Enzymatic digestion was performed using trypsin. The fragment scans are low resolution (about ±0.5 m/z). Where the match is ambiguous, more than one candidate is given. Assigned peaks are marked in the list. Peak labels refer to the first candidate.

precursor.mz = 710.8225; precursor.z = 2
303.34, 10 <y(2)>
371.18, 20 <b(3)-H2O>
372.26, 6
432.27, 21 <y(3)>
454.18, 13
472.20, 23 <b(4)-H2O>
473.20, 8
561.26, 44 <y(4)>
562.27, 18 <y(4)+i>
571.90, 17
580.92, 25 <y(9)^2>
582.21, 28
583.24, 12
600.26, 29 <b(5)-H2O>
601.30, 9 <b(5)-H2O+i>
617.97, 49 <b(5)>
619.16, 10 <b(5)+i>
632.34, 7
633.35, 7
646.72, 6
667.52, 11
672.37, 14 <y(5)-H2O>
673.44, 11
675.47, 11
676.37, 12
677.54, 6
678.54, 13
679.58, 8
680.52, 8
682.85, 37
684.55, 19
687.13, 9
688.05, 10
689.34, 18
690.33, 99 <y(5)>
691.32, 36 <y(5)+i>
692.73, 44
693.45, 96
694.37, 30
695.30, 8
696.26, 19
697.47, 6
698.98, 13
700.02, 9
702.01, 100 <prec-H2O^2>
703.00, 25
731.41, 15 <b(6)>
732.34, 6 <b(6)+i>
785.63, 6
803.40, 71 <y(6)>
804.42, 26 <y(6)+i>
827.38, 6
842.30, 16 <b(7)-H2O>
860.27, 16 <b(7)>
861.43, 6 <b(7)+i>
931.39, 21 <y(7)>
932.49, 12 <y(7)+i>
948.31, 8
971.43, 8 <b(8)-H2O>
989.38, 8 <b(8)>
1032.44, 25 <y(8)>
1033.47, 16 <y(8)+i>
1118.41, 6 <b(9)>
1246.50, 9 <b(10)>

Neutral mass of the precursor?
A neutral mass of 1419.630 Da follows from (m/z − 1.00728) × 2.

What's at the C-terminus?
R, arginine.

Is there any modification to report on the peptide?
No, there is none to report.

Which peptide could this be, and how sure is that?
  EMQTQIEEEQR	near certain, 99%

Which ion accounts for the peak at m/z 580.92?
That's y(9)^2 at m/z 580.92, in other words the last 9 residues (QTQIEEEQR), charge 2+.

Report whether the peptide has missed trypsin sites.
None present.

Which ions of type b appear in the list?
b5, b6, b7, b8, b9 and b10.